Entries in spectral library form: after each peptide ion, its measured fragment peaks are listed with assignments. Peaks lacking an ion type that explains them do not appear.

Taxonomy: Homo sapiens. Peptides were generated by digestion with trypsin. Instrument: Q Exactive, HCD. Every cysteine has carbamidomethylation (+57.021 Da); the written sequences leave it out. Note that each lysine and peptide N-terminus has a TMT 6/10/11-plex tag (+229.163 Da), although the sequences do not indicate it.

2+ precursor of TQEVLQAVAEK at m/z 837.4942
1298.723|65 b10+
1215.712|66 y9+
1169.673|106 b9+
1098.632|207 b8+
1086.670|160 y8+
999.566|486 b7+
987.603|308 y7+
928.529|475 b6+
900.533|68 a6+
874.519|208 y6+
857.493|52 y6-NH3+
828.983|131 precursor-NH3++
828.489|86 precursor-H2O++
800.470|401 b5+
772.474|52 a5+
746.461|283 y5+
687.387|529 b4+
675.424|272 y4+
659.392|162 a4+
588.319|827 b3+
576.355|465 y3+
560.324|222 a3+
505.318|251 y2+
459.276|186 b2+
376.276|468 y1+
331.218|212 b1+
303.223|160 a1+
230.170|1000 cleaved tag
Est. probability: 99%